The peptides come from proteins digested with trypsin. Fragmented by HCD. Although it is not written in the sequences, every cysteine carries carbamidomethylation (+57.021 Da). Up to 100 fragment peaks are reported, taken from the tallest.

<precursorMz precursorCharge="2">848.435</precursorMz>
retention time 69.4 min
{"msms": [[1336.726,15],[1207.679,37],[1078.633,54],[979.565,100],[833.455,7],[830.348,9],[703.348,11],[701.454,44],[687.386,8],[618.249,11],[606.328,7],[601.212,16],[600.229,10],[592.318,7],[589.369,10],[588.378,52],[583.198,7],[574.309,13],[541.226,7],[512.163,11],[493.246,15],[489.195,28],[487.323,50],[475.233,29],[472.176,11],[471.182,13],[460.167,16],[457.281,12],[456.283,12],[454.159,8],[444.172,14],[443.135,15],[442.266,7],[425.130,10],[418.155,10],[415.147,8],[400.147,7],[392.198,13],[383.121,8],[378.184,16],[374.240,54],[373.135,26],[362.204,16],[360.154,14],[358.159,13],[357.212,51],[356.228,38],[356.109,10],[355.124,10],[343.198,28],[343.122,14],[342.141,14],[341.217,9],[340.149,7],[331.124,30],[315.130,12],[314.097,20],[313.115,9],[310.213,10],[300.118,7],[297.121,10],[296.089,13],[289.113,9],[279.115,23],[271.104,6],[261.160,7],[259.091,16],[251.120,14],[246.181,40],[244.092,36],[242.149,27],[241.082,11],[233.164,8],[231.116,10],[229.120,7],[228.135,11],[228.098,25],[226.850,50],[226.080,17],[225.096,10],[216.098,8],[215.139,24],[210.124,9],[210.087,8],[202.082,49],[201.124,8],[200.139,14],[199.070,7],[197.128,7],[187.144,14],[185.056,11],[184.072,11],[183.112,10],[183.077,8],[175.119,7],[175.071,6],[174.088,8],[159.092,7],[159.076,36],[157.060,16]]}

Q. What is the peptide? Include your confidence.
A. ASSNEEVMFLTIQVK (confident, 99%)

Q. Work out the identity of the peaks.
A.
- b2, 159.076
- b3-H2O, 228.098
- y2, 246.181
- int SSN-H2O, 271.104
- int SSN, 289.113
- int SNE-H2O, 313.115
- int SNE, 331.124
- int EEV-H2O, 340.149
- int IQV, 341.217
- b4-H2O, 342.141
- b4-NH3, 343.122
- int TIQ, 343.198
- int NEE-H2O, 355.124
- y3-H2O, 356.228
- y3-NH3, 357.212
- int EEV, 358.159
- b4, 360.154
- int NEE, 373.135
- y3, 374.240
- int VMF, 378.184
- int MFL, 392.198
- int SSNE, 418.155
- int TIQV, 442.266
- int LTIQ, 456.283
- int SNEE, 460.167
- b5-H2O, 471.182
- y4, 487.323
- b5, 489.195
- int MFLT, 493.246
- y5, 588.378
- b6-H2O, 600.229
- b6-NH3, 601.212
- y6, 701.454
- y8, 979.565
- y9, 1078.633
- y10, 1207.679
- y11, 1336.726